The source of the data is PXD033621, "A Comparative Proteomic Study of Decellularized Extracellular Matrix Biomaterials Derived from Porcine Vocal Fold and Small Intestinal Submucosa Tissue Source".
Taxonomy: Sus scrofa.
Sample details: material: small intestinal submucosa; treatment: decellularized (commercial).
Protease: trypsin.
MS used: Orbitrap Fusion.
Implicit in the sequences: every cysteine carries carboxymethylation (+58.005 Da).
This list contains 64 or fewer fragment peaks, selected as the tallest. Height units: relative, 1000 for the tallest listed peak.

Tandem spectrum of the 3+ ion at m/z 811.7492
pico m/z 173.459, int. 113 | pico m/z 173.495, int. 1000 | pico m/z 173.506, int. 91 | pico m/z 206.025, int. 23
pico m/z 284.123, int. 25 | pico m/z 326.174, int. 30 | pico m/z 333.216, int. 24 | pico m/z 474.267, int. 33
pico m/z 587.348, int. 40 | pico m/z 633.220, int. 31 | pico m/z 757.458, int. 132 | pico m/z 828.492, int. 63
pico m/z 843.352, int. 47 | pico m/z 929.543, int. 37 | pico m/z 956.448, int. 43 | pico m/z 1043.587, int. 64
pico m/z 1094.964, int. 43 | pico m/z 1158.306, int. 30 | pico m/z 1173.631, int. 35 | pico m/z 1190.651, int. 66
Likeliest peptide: M(diox)EGPADPLISSLFNTAGILVEAR - 35%
Ion assignments: 284.123 int. EGP | 326.174 int. DPL | 474.267 y(4) | 587.348 y(5) | 633.220 b(6) | 757.458 y(7) | 828.492 y(8) | 843.352 b(8) | 929.543 y(9) | 956.448 b(9) | 1043.587 y(10) | 1173.631 y(11)-NH3 | 1190.651 y(11)